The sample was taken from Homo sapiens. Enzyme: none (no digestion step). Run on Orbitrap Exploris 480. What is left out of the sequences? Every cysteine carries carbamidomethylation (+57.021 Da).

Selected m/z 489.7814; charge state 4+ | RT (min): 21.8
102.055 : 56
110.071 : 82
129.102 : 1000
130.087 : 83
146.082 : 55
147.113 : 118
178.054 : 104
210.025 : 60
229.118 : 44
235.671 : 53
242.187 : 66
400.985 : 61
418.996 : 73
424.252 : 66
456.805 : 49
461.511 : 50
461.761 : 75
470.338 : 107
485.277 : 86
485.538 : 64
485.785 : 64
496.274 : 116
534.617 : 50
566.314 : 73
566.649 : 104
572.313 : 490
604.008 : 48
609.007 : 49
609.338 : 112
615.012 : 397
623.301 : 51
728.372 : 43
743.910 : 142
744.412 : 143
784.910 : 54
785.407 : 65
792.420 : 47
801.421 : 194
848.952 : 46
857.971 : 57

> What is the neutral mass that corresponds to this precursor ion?
The value is 1955.096 Da, the product of (m/z − 1.00728) and 4.

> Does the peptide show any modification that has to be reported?
No, there is none to report.

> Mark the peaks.
y1 +K 147.113; y4 +PLL 470.338; y4^2 235.671; y8^2 456.805; y11^3 +DKD 424.252; y13^2 +SE 743.910; y13^3 496.274; y14^2 +D 801.421; y14^3 534.617; y15^2 +L 857.971; y15^3 572.313; y16^3 +K 615.012; y16^4 461.511; b2 +IK 242.187; b14^2 792.420; b15^2 +L 848.952; b15^3 566.314; b16^3 +L 604.008; y1-H2O 129.102; y1-NH3 130.087; precursor-H2O^4 485.277; LD internal 229.118; E immonium 102.055; y16^4+i 461.761; b15^3+i 566.649; y13^2+i 744.412

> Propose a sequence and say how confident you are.
IKLDSEDKDKEGKPLLK 0.99